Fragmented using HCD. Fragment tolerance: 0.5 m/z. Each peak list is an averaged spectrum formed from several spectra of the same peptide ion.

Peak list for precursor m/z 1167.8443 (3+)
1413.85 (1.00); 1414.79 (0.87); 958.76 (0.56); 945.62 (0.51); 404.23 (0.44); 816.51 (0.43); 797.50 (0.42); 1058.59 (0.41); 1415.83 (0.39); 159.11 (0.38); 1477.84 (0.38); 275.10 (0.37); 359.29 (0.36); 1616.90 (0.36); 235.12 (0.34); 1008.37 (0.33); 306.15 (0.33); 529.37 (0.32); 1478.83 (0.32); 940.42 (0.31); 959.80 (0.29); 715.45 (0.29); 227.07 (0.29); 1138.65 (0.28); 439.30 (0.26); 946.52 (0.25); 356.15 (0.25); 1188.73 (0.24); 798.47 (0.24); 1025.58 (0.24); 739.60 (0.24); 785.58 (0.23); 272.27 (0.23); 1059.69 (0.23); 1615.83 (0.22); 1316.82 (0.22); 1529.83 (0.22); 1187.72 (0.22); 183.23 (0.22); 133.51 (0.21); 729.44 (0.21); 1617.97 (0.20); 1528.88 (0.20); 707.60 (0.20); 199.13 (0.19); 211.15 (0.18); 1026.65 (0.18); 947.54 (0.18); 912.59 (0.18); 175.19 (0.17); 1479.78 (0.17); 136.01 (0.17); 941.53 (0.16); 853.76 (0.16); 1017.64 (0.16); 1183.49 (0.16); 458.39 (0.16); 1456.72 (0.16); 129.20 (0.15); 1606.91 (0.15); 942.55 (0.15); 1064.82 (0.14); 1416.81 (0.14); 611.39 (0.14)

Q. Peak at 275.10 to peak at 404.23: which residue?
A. The interval measures 129.13 and matches glutamate (E), residue mass 129.04.

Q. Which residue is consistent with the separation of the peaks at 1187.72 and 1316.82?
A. Gap: 129.10 | Match: glutamate (E) | Residue mass: 129.04

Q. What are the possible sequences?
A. {"NC[Carbamidomethyl]EIPHEGPFC[Carbamidomethyl]DLMWSDPEEIETWAVSPR": "confident, 99%"}

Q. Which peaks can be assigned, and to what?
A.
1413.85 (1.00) y12; 1414.79 (0.87) y12 M+1; 958.76 (0.56) ?; 945.62 (0.51) y8; 404.23 (0.44) b3; 816.51 (0.43) y7; 797.50 (0.42) ?; 1058.59 (0.41) y9; 1415.83 (0.39) ?; 159.11 (0.38) immonium W; 1477.84 (0.38) ?; 275.10 (0.37) b2; 359.29 (0.36) y3; 1616.90 (0.36) ?; 235.12 (0.34) ?; 1008.37 (0.33) ?; 306.15 (0.33) ?; 529.37 (0.32) y5; 1478.83 (0.32) ?; 940.42 (0.31) ?; 959.80 (0.29) ?; 715.45 (0.29) y6; 227.07 (0.29) ?; 1138.65 (0.28) ?; 439.30 (0.26) ?; 946.52 (0.25) y8 M+1; 356.15 (0.25) ?; 1188.73 (0.24) ?; 798.47 (0.24) ?; 1025.58 (0.24) ?; 739.60 (0.24) ?; 785.58 (0.23) b13++; 272.27 (0.23) y2; 1059.69 (0.23) y9 M+1; 1615.83 (0.22) y14; 1316.82 (0.22) y11; 1529.83 (0.22) y13 M+1; 1187.72 (0.22) y10; 183.23 (0.22) ?; 133.51 (0.21) ?; 729.44 (0.21) ?; 1617.97 (0.20) ?; 1528.88 (0.20) y13; 707.60 (0.20) y12++; 199.13 (0.19) ?; 211.15 (0.18) ?; 1026.65 (0.18) ?; 947.54 (0.18) ?; 912.59 (0.18) ?; 175.19 (0.17) y1; 1479.78 (0.17) ?; 136.01 (0.17) ?; 941.53 (0.16) ?; 853.76 (0.16) ?; 1017.64 (0.16) ?; 1183.49 (0.16) ?; 458.39 (0.16) y4; 1456.72 (0.16) b12; 129.20 (0.15) ?; 1606.91 (0.15) b27-H2O++; 942.55 (0.15) ?; 1064.82 (0.14) ?; 1416.81 (0.14) ?; 611.39 (0.14) ?

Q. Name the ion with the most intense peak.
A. m/z: 1413.85 | Ion: y12 | Description: the last 12 residues (PEEIETWAVSPR), charge 1+

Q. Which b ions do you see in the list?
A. b2, b3, b12 and b13.

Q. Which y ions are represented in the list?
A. y1, y2, y3, y4, y5, y6, y7, y8, y9, y10, y11, y12, y13 and y14.

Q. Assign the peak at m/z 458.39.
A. What appears at m/z 458.39 is y4, namely the last 4 residues (VSPR), charge 1+.